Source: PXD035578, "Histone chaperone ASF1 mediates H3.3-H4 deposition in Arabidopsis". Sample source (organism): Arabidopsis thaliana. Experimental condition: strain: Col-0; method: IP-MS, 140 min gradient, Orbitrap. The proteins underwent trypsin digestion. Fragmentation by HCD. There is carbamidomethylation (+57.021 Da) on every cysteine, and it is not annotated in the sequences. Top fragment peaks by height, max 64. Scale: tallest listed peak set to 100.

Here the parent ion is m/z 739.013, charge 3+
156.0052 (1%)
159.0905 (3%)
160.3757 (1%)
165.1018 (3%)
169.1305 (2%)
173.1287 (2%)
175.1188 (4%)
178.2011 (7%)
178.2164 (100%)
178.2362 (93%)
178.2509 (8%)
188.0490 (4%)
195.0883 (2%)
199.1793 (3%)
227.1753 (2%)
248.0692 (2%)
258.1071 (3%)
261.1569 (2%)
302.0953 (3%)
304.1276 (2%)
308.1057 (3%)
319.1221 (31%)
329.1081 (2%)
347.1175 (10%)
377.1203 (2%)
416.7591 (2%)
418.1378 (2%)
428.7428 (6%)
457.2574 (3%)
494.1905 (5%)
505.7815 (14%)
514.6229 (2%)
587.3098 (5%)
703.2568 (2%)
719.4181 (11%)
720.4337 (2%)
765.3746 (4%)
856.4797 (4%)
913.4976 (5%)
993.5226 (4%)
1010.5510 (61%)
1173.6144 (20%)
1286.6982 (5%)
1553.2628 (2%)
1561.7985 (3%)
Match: CWFCSSTIYPGHGIQFVR
Probability correct: 99%
Modifications: only the fixed ones
Formula: C101H143N27O26S2
Calculated monoisotopic mass: 2214.0139 Da
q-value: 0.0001
Taxon: Arabidopsis thaliana
Stretches of unproven order: C1-W2, S5-T7, G13-V17
Annotation:
1010.5510 → y9
319.1221 → a2
1173.6144 → y10
505.7815 → y9(2+)
719.4181 → y6
347.1175 → b2
428.7428 → y7(2+)
913.4976 → y8
1286.6982 → y11
494.1905 → b3
587.3098 → y10(2+)
175.1188 → y1
993.5226 → y9-NH3
856.4797 → y7
308.1057 → internal FC
1561.7985 → y14
457.2574 → y8(2+)
159.0905 → immonium W
329.1081 → b2-H2O
248.0692 → internal CS
195.0883 → internal GH